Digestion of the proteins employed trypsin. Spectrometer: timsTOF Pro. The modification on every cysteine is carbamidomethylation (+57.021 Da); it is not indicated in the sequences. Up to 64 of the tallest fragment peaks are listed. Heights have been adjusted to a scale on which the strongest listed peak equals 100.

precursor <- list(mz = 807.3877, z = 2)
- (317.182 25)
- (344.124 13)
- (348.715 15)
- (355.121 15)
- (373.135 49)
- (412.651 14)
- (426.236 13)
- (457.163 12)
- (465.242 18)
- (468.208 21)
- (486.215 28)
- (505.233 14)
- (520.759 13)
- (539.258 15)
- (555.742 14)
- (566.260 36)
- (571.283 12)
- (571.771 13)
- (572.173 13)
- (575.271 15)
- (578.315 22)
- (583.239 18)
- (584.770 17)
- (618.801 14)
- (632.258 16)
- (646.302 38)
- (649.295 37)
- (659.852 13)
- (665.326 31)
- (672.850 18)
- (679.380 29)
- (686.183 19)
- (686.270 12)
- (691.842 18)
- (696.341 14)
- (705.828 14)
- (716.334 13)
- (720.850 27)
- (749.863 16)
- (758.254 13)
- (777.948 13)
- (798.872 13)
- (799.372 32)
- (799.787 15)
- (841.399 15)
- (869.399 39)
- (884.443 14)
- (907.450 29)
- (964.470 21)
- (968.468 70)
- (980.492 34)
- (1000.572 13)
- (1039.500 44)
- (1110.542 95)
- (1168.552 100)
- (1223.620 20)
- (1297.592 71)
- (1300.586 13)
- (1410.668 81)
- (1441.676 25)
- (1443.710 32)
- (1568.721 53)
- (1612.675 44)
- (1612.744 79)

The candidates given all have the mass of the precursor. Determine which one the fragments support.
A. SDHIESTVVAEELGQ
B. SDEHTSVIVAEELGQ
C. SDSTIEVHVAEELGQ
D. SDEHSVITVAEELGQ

Answer: C
Count of matched b and y ions: 12 for A, 12 for B, 14 for C and 12 for D.

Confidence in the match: 99%
Explained peaks:
- y3, 317.182
- y5, 575.271
- y6, 646.302
- y10, 1110.542
- y11, 1223.620
- b8, 869.399
- b9, 968.468
- b10, 1039.500
- b11, 1168.552
- b11^2+, 584.770
- b12, 1297.592
- b12^2+, 649.295
- b13, 1410.668
- b13^2+, 705.828
- y9-NH3, 964.470
- b4-H2O, 373.135
- b5-H2O, 486.215
- a8, 841.399
- precursor-NH3^2+, 798.872
- int EVHV, 465.242